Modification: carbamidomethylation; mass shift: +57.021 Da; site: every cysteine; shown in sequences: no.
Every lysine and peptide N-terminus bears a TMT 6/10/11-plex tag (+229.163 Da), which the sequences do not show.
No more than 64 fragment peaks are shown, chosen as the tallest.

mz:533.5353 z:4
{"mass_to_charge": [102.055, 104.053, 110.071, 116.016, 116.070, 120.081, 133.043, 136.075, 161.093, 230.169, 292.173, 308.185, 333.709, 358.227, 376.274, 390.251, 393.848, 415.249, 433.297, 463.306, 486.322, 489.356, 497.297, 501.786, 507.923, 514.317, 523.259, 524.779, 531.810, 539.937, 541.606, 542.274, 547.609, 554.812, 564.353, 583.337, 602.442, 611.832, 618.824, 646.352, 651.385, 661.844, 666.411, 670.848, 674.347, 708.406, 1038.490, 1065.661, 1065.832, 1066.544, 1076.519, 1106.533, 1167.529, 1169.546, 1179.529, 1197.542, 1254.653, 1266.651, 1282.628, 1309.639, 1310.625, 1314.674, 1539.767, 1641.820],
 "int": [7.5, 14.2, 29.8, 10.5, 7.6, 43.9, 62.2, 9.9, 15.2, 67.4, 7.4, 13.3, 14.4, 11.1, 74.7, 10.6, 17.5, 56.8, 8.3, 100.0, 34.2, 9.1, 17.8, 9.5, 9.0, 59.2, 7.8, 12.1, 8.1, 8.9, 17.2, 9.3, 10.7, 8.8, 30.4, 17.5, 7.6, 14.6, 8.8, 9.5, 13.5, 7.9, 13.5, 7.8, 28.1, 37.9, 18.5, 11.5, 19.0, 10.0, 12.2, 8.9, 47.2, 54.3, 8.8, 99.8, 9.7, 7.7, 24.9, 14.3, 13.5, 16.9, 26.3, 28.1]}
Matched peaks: 376.274 y1, 463.306 y2, 564.353 y3, 651.385 y4, 708.406 y5, 358.227 b1, 415.249 b2, 514.317 b3, 674.347 b4, 1197.542 b9, 1310.625 b10, 670.848 y11-H2O²⁺, 1179.529 b9-H2O, 486.322 a3, 646.352 a4, 1169.546 a9, 133.043 imm. C(cam), 230.169 intact tag
Hits:
1) QGVCVGLSEIIGSTSK with a potassium ion in place of a proton (+37.956 Da) (unlocalised) [strong]
Organism: Nematostella vectensis
Observed mass: 2130.112 Da

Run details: The material is from Nematostella vectensis. Experimental condition: material: decellularized mesoglea (extracellular matrix). The digesting enzyme was trypsin. The data come from Q Exactive.